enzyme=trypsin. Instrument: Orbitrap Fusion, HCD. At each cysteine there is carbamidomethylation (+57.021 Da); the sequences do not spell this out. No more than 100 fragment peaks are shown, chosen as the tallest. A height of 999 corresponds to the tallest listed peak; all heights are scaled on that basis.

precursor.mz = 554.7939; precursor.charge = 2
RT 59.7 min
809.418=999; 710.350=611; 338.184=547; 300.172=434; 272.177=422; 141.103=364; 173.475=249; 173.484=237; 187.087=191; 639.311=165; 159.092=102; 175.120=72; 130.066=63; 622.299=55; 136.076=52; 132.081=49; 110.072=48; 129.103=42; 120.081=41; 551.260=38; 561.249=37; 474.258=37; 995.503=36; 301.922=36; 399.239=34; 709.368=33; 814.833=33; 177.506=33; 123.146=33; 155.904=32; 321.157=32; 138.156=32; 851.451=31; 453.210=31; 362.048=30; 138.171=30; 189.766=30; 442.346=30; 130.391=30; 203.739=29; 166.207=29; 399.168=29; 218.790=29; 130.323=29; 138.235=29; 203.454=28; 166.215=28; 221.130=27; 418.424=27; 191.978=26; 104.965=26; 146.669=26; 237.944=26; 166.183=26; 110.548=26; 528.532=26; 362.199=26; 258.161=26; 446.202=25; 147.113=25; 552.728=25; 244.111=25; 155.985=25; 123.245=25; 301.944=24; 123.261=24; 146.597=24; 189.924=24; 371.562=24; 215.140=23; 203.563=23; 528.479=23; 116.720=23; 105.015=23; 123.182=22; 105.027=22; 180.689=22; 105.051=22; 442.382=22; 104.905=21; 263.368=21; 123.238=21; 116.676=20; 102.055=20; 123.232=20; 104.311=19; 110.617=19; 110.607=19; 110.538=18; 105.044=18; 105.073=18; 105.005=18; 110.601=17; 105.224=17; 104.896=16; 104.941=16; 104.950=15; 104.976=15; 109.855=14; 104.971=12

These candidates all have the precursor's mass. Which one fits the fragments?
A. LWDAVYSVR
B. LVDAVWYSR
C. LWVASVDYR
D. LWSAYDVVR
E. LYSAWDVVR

Choice C, LWVASVDYR. Matches among the b and y ions: 4 for A, 3 for B, 9 for C, 4 for D and 2 for E.

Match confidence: firm, 99%
Assignments: {"y7": 809.418, "y6": 710.350, "y2": 338.184, "b2": 300.172, "a2": 272.177, "y5": 639.311, "immonium W": 159.092, "y1": 175.120, "immonium Y": 136.076, "y8": 995.503, "b3": 399.239, "y2-NH3": 321.157, "y3": 453.210}